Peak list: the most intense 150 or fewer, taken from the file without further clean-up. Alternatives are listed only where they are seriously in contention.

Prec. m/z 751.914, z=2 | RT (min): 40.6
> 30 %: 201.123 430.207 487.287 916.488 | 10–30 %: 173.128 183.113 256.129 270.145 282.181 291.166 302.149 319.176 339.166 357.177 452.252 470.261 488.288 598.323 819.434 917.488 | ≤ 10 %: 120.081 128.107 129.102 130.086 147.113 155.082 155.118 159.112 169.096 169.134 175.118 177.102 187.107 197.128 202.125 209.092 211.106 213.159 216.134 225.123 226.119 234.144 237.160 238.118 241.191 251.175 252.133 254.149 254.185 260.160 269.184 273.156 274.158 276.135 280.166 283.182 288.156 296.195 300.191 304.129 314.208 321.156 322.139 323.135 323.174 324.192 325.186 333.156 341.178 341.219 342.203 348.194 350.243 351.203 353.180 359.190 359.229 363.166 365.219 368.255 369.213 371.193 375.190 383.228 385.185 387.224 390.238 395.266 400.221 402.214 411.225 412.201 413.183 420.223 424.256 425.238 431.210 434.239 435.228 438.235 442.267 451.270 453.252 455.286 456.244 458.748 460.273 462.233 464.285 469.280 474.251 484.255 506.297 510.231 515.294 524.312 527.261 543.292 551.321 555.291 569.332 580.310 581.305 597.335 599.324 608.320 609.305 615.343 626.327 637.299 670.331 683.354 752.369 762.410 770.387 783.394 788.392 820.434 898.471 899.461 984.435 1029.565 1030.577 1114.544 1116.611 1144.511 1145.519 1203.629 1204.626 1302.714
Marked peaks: y1 +K = 147.113 | y2 +S = 234.144 | y3 +G = 291.166 | y4 +V = 390.238 | y5 +P = 487.287 | y6 +Q = 615.343 | y7 +F = 762.410 | y8 +G = 819.434 | y9 +P = 916.488 | y9 2+ = 458.748 | y10 +L = 1029.565 | y10 2+ = 515.294 | y11 +S = 1116.611 | y12 +S = 1203.629 | y13 +V = 1302.714 | b2 +VT = 201.123 | b3 +V = 300.191 | b4 +S = 387.224 | b5 +S = 474.251 | y1-H2O = 129.102 | y1-NH3 = 130.086 | y2-H2O = 216.134 | y3-H2O = 273.156 | y5-H2O = 469.280 | y5-NH3 = 470.261 | y6-H2O = 597.335 | y6-NH3 = 598.323 | y9-H2O = 898.471 | y9-NH3 = 899.461 | b2-H2O = 183.113 | b3-H2O = 282.181 | b4-H2O = 369.213 | b5-H2O = 456.244 | b6-H2O = 569.332 | a2 = 173.128 | a4 = 359.229 | int. PG = 155.082 | int. VS-CO = 159.112 | int. VS-H2O = 169.096 | int. PV-CO = 169.134 | int. VS = 187.107 | int. PV = 197.128 | int. QP = 226.119 | int. PVG = 254.149 | int. TVS-H2O = 270.145 | int. FQ = 276.135 | int. TVS = 288.156 | int. PGF = 302.149 | int. QPV = 325.186 | int. GFQ = 333.156 | int. PGFQ = 430.207 | int. PGFQP = 527.261 | int. PGFQPV = 626.327 | immonium F = 120.081 | b2 isotope = 202.125 | b3-H2O isotope = 283.182 | int. PGFQ isotope = 431.210 | y5 isotope = 488.288 | y6-NH3 isotope = 599.324 | y8 isotope = 820.434 | y9 isotope = 917.488 | y10 isotope = 1030.577 | y12 isotope = 1204.626
Suggested sequence: VTVSSLPGFQPVGSK
Reliability: secure
Other candidates: none found
PTMs: none
Elemental formula: C68H111N17O21
Calculated mass: 1501.8140 Da
Explained intensity: 72%
Measured neutral mass: 1501.813 Da

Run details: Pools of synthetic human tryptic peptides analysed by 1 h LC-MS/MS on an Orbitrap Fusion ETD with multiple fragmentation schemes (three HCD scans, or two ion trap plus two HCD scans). Conditions of this sample: run type: standard. The data were collected using HCD fragmentation. The peptides are synthetic standards.